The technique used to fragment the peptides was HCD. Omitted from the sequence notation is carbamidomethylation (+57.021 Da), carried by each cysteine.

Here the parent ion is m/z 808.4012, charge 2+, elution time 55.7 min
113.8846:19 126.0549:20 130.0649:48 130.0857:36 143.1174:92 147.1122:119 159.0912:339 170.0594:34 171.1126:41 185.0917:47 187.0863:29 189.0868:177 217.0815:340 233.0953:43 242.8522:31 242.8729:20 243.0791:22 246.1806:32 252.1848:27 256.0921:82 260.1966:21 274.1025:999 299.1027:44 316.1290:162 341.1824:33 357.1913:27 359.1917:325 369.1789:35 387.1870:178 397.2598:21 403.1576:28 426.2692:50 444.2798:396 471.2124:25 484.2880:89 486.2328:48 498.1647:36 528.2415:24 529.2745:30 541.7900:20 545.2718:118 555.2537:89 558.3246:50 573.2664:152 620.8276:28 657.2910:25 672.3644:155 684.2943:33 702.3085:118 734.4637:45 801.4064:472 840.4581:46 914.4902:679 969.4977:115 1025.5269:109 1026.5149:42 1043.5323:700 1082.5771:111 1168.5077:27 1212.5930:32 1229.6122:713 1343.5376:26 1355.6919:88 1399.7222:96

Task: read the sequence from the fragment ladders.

The precursor ion (m/z 808.4012, charge 2+) has a neutral mass of 1614.788 Da.

From a start of water plus a proton (19.018), the y ions read from the C-terminal end:
y1 147.1122: +128.0944 = K
y2 246.1806: +99.0684 = V
y4 444.2798: +198.0992 = perhaps P + T (order unknown)
y5 558.3246: +114.0448 = N
y6 672.3644: +114.0398 = N
y7 801.4064: +129.0420 = E
y8 914.4902: +113.0838 = L/I
y9 1043.5323: +129.0421 = E
y10 1229.6122: +186.0799 = W
y12 1399.7222: +170.1100 = perhaps A + V, or G + L/I (order unknown)
Going from the last y ion to the whole peptide (MH+): 216.07 = perhaps D + T, or E + S (order unknown)

Stepping through the b ions from the N-terminus, beginning from a proton (1.007):
b2 217.0815: +216.0742 = perhaps D + T, or E + S (order unknown)
b3 274.1025: +57.0210 = G
b4 387.1870: +113.0845 = L/I
b5 573.2664: +186.0794 = W
b6 702.3085: +129.0421 = E

Result: [216.0742]GLWELENN[198.0992]VK, incomplete where a mass is shown. L = Leu or Ile.

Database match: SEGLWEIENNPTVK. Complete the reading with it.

216.0742 = SE (calculated 216.075)
198.0992 = PT (calculated 198.100)
Its calculated mass is 1614.789 Da, and the precursor gives 1614.788.

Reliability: firm, 99%
Peaks accounted for: y(1) at 147.1122, y(2) at 246.1806, y(4) at 444.2798, y(5) at 558.3246, y(6) at 672.3644, y(7) at 801.4064, y(8) at 914.4902, y(9) at 1043.5323, y(10) at 1229.6122, y(12) at 1399.7222, b(2) at 217.0815, b(3) at 274.1025, b(4) at 387.1870, b(5) at 573.2664, b(6) at 702.3085, y(1)-NH3 at 130.0857, y(4)-H2O at 426.2692, y(9)-H2O at 1025.5269, y(9)-NH3 at 1026.5149, y(10)-NH3 at 1212.5930, b(3)-H2O at 256.0921, b(4)-H2O at 369.1789, b(5)-H2O at 555.2537, b(6)-H2O at 684.2943, a(2) at 189.0868, a(4) at 359.1917, a(5) at 545.2718, internal GL-CO at 143.1174, internal GL at 171.1126, internal WE at 316.1290, internal GLW at 357.1913, internal EGLW at 486.2328, immonium W at 159.0912